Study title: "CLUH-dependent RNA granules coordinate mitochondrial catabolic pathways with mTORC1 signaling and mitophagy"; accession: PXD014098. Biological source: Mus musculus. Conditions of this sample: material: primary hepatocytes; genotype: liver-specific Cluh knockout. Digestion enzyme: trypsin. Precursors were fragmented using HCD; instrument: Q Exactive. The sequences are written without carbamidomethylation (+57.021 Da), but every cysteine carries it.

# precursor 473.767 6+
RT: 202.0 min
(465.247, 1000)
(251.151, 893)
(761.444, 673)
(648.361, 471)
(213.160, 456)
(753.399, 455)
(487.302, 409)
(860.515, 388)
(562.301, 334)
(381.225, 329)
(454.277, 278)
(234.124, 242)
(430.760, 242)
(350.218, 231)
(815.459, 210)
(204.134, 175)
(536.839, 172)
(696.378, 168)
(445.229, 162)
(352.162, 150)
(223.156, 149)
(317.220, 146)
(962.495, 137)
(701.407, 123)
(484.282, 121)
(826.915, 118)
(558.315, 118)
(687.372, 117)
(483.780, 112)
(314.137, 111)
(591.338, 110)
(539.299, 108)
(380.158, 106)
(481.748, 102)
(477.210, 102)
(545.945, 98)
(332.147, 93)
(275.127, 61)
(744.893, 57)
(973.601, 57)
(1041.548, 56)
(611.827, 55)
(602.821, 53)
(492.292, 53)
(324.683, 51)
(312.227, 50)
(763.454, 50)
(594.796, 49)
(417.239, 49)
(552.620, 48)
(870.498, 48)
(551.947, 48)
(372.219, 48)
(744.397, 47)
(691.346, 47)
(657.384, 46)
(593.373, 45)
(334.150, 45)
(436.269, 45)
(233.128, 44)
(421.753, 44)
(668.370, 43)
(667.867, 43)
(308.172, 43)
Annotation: y2 +GK at 204.134; y3 +L at 317.220; y4 +H at 454.277; y5 +H at 591.338; y6 +G at 648.361; y6^2 at 324.683; y7 +L at 761.444; y7^2 at 381.225; y8 +V at 860.515; y8^2 at 430.760; y9 +I at 973.601; y9^2 at 487.302; y10^2 +V at 536.839; y11^2 +I at 593.373; b2 +LH at 251.151; b3 +V at 350.218; b4 +D at 465.247; b4^2 at 233.128; b5 +P at 562.301; b6 +E at 691.346; b11^2 at 667.867; b12^2 +G at 696.378; b13^2 +N at 753.399; b14^2 +M(ox) at 826.915; y4-H2O at 436.269; b12-H2O^2 at 687.372; b13-H2O^2 at 744.397; b13-NH3^2 at 744.893; a2 at 223.156; IV internal at 213.160; HH internal at 275.127; LGH internal at 308.172; VIV internal at 312.227; GHH internal at 332.147; HVD internal at 352.162; LGHH internal at 445.229; b11^2 M+1 at 668.370
What it could be:
- LHVDPENFRLLGNM(ox)IVIVLGHHLGK (very high)
PTMs: oxidation on M14; Elemental formula: C129H209N37O33S; Intensity explained: 78%